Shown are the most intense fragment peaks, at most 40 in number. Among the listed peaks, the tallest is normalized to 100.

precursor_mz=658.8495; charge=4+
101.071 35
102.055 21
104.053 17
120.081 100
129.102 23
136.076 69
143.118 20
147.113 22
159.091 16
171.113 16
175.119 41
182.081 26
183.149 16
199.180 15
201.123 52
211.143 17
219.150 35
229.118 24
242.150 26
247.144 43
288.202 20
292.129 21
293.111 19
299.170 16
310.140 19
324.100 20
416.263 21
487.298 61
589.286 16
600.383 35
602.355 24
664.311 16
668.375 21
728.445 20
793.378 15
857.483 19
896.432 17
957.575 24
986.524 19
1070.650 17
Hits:
#1 YC(cam)VQLSQIQGLIGSVEEQLAQLR - 90%
Mods: carbamidomethylation on C2; Elemental formula: C114H190N32O37S; Calculated mass: 2631.3690 Da; Precursor error: -0.1 ppm; Explained intensity: 39%; Bond coverage: 10 of 22; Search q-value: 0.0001; Organism: Homo sapiens; Precursor neutral mass: 2631.369 Da; Order taken from the database: Y1-C2, V3-L5, S6-V15
Peak assignments:
101.071 immonium Q
102.055 immonium E
136.076 immonium Y
175.119 y1
288.202 y2
299.170 internal IQG
324.100 b2
416.263 y3
487.298 y4
600.383 y5
664.311 b5
728.445 y6
857.483 y7
986.524 y8

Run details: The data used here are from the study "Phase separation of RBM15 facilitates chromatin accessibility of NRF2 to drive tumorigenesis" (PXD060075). Source species: Homo sapiens. Enzyme: trypsin. For these measurements the instrument was Q Exactive and fragmentation was done by HCD.